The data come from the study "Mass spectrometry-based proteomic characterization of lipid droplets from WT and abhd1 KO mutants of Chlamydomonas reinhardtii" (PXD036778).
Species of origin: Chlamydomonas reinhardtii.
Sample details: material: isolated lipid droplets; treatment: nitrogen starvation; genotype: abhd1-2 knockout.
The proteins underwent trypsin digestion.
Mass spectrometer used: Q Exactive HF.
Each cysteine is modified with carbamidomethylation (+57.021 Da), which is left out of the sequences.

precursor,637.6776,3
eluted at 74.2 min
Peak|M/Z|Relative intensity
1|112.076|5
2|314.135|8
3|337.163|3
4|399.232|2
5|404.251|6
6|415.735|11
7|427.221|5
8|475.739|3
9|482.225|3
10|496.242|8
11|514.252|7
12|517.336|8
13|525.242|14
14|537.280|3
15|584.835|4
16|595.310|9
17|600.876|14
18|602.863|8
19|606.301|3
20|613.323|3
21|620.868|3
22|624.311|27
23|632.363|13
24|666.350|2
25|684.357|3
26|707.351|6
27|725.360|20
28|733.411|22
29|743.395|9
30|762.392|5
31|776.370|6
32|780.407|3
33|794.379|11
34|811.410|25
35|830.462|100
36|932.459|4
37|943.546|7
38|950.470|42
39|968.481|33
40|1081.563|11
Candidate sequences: unidentified
Neutral mass: 1910.011 Da